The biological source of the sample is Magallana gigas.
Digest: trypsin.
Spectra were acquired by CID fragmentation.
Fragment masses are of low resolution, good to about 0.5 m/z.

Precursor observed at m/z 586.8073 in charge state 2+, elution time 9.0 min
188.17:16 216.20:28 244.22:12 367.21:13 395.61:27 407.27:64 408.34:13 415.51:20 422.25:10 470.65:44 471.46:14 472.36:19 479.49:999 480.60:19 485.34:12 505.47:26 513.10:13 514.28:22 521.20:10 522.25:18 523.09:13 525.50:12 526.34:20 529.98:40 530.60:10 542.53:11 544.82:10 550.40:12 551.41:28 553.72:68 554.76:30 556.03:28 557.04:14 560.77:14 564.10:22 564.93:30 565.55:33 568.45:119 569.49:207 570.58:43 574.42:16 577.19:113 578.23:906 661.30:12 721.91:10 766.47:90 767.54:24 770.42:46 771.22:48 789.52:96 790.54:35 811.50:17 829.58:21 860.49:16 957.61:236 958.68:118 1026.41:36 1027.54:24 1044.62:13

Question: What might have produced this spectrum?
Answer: NTPAPREPYK
Match confidence: almost certain

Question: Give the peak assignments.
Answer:
b(2): 216.20
y(3): 407.27
y(3) M+1: 408.34
y(8)^2: 479.49
y(9)^2: 529.98
parent-18^2: 578.23
b(7): 766.47
b(7) M+1: 767.54
y(6): 789.52
y(6) M+1: 790.54
y(8): 957.61
y(8) M+1: 958.68

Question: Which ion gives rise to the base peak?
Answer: The identity of the m/z 479.49 peak is y(8)^2: the last 8 residues (PAPREPYK), charge 2+.

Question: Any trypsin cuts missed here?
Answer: 1 missed: after R6.

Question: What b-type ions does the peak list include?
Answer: b2 and b7.

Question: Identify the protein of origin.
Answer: Neural cell adhesion molecule 1 (A0A8W8L2H7), residues 612 to 621 (shared; other genes: 3).